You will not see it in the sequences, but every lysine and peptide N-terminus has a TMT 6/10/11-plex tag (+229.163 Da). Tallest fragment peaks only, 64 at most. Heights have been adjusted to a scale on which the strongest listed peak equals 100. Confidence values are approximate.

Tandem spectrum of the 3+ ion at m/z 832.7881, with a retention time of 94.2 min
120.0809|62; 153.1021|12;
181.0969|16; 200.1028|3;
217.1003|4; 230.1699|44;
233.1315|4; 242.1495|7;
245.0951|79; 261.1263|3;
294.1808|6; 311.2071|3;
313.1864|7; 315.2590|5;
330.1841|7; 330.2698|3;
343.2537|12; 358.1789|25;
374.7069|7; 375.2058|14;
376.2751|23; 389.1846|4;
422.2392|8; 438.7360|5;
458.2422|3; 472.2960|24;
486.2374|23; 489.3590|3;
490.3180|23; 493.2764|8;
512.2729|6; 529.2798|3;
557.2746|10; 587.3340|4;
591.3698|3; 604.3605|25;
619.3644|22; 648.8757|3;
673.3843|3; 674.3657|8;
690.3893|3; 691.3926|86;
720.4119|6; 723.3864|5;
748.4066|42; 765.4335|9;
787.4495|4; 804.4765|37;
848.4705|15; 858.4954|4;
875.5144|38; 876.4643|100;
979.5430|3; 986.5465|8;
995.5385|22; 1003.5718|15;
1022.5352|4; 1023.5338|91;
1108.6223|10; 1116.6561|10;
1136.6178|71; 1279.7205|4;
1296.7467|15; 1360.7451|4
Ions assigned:
mz,ion
120.0809,immonium F
200.1028,internal-QA
217.1003,internal-PM[Oxidation]-CO
230.1699,cleaved tag
233.1315,internal-M[Oxidation]L-CO
242.1495,internal-LQ
245.0951,internal-PM[Oxidation]
261.1263,internal-M[Oxidation]L
313.1864,internal-LQA
315.2590,a1
343.2537,b1
358.1789,internal-LPM[Oxidation]
376.2751,y1
389.1846,internal-M[Oxidation]LQ
472.2960,b2
486.2374,internal-PM[Oxidation]LQ
490.3180,y2
557.2746,internal-PM[Oxidation]LQA
587.3340,y3-NH3
591.3698,a3
604.3605,y3
619.3644,b3
673.3843,y4-H2O
674.3657,y4-NH3
691.3926,y4
720.4119,a4
748.4066,b4
787.4495,y5-NH3
804.4765,y5
848.4705,a5
858.4954,y6-NH3
875.5144,y6
876.4643,b5
986.5465,y7-NH3
995.5385,a6
1003.5718,y7
1023.5338,b6
1108.6223,a7
1116.6561,y8
1136.6178,b7
1296.7467,y10-CH4SO
1360.7451,y10
ID: IEFEQFLPM[Oxidation]LQAISNNK
Conf.: 99%
Chemical formula: C108[13C]8H184N24[15N]2O32S
Explained intensity: 88%
From protein: Myosin light chain 1/3, skeletal muscle isoform (MYL1, F7AX54)
Residues: 108-124

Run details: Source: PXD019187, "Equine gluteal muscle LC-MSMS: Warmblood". Sample: Equus caballus. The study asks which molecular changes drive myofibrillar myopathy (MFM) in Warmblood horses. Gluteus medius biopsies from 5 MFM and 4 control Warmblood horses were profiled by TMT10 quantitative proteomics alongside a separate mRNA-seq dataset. Sample conditions: strain: Warmblood; material: gluteus medius muscle; mixed groups: myofibrillar myopathy and control horses in one TMT10 set; extract: RIPA buffer protein extract, tryptic peptides. The enzyme used for digestion was trypsin. Which instrument? Q Exactive HF.